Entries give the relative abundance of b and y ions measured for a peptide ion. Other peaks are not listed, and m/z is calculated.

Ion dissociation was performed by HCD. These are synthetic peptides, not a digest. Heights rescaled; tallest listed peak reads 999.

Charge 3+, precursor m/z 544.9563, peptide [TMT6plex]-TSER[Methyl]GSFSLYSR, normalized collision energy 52
pic 175.12 / 999 (y1+)
pic 262.15 / 250 (y2+)
pic 331.22 / 330 (b1+)
pic 359.21 / 80 (b4++)
pic 387.72 / 20 (b5++)
pic 418.25 / 380 (b2+)
pic 425.21 / 240 (y3+)
pic 431.24 / 130 (b6++)
pic 504.77 / 100 (b7++)
pic 538.30 / 140 (y4+)
pic 547.29 / 320 (b3+)
pic 548.29 / 180 (b8++)
pic 608.31 / 40 (y10++)
pic 625.33 / 250 (y5+)
pic 686.36 / 60 (b10++)
pic 772.40 / 100 (y6+)
pic 859.43 / 70 (y7+)
pic 916.45 / 180 (y8+)
pic 1008.53 / 30 (b7+)
pic 1095.56 / 30 (b8+)

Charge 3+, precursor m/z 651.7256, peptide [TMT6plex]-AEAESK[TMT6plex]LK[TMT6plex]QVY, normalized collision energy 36
pic 301.21 / 673 (b1+)
pic 430.25 / 977 (b2+)
pic 501.29 / 434 (b3+)
pic 537.81 / 565 (b6++)
pic 594.36 / 369 (b7++)
pic 618.91 / 239 (y6++)
pic 630.33 / 999 (b4+)
pic 662.42 / 695 (y7++)
pic 717.36 / 304 (b5+)
pic 726.94 / 196 (y8++)
pic 762.46 / 739 (y9++)
pic 766.47 / 760 (y4+)
pic 772.98 / 174 (b8++)
pic 826.98 / 695 (y10++)
pic 837.01 / 130 (b9++)
pic 879.55 / 521 (y5+)

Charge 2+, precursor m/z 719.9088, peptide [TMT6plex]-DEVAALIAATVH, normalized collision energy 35
pic 156.08 / 999 (y1+)
pic 255.15 / 200 (y2+)
pic 345.20 / 50 (b1+)
pic 356.19 / 80 (y3+)
pic 427.23 / 50 (y4+)
pic 474.24 / 60 (b2+)
pic 498.27 / 40 (y5+)
pic 573.31 / 70 (b3+)
pic 644.35 / 110 (b4+)
pic 715.38 / 330 (b5+)
pic 828.47 / 460 (b6+)
pic 941.55 / 170 (b7+)
pic 1012.59 / 100 (b8+)
pic 1083.62 / 60 (b9+)
pic 1184.67 / 20 (b10+)

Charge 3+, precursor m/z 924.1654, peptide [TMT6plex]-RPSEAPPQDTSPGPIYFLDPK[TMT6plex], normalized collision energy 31
pic 376.28 / 50 (y1+)
pic 386.27 / 60 (b1+)
pic 434.25 / 40 (b6++)
pic 473.33 / 999 (y2+)
pic 482.77 / 10 (b7++)
pic 546.80 / 40 (b8++)
pic 588.36 / 140 (y3+)
pic 604.32 / 290 (b9++)
pic 611.36 / 40 (y8++)
pic 654.84 / 90 (b10++)
pic 688.39 / 300 (y10++)
pic 698.36 / 240 (b11++)
pic 699.40 / 40 (b4+)
pic 701.44 / 120 (y4+)
pic 731.91 / 30 (y11++)
pic 746.88 / 20 (b12++)
pic 770.44 / 130 (b5+)
pic 775.39 / 150 (b13++)
pic 823.92 / 40 (b14++)
pic 848.51 / 140 (y5+)
pic 867.49 / 30 (b6+)
pic 880.46 / 220 (b15++)
pic 961.99 / 200 (b16++)
pic 1001.03 / 80 (y16++)
pic 1011.57 / 150 (y6+)
pic 1035.53 / 130 (b17++)
pic 1036.55 / 20 (y17++)
pic 1092.07 / 70 (b18++)
pic 1124.66 / 20 (y7+)
pic 1149.58 / 360 (b19++)
pic 1207.63 / 80 (b9+)
pic 1221.71 / 60 (y8+)
pic 1278.73 / 40 (y9+)
pic 1308.67 / 60 (b10+)
pic 1375.78 / 90 (y10+)
pic 1395.71 / 190 (b11+)
pic 1462.81 / 10 (y11+)
pic 1549.78 / 40 (b13+)
pic 1563.86 / 20 (y12+)

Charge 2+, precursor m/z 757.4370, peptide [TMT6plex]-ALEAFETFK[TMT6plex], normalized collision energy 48
pic 301.21 / 999 (b1+)
pic 376.28 / 250 (y1+)
pic 414.29 / 370 (b2+)
pic 523.34 / 100 (y2+)
pic 543.33 / 509 (b3+)
pic 614.37 / 240 (b4+)
pic 624.39 / 70 (y3+)
pic 753.43 / 30 (y4+)
pic 761.44 / 80 (b5+)
pic 890.48 / 50 (b6+)
pic 900.50 / 20 (y5+)
pic 971.54 / 10 (y6+)